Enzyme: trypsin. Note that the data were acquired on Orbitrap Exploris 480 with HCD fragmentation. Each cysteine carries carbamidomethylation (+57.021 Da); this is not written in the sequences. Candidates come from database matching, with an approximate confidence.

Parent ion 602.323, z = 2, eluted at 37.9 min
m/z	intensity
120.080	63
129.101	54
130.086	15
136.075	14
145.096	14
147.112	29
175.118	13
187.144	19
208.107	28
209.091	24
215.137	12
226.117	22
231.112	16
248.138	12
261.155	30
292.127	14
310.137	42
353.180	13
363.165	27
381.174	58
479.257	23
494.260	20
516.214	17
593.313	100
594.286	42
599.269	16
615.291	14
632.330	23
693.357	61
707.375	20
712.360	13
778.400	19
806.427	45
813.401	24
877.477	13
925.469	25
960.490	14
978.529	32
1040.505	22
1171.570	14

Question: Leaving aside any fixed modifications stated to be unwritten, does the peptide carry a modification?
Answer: No, nothing to report.

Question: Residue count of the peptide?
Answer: Its length is 11 residues.

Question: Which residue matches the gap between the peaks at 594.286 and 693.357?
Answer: The difference is 99.071, which corresponds to valine (V), residue mass 99.068.

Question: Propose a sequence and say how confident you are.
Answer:
  QPTALVDAFNK	99%

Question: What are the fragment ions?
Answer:
- imm. F, 120.080
- y1-H2O, 129.101
- y1-NH3, 130.086
- y1, 147.112
- b2-H2O, 208.107
- b2-NH3, 209.091
- b2, 226.117
- y2, 261.155
- b3-NH3, 310.137
- b4-NH3, 381.174
- y4, 479.257
- b5-NH3, 494.260
- precursor-H2O^2, 593.313
- y5, 594.286
- y6, 693.357
- b7-H2O, 707.375
- b8-H2O, 778.400
- y7, 806.427
- y8, 877.477
- b9-H2O, 925.469
- y9, 978.529
- b10-NH3, 1040.505

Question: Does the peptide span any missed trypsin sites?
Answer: Zero missed sites.

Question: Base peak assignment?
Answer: m/z: 593.313 | Ion: precursor-H2O^2 | Description: the whole peptide after loss of water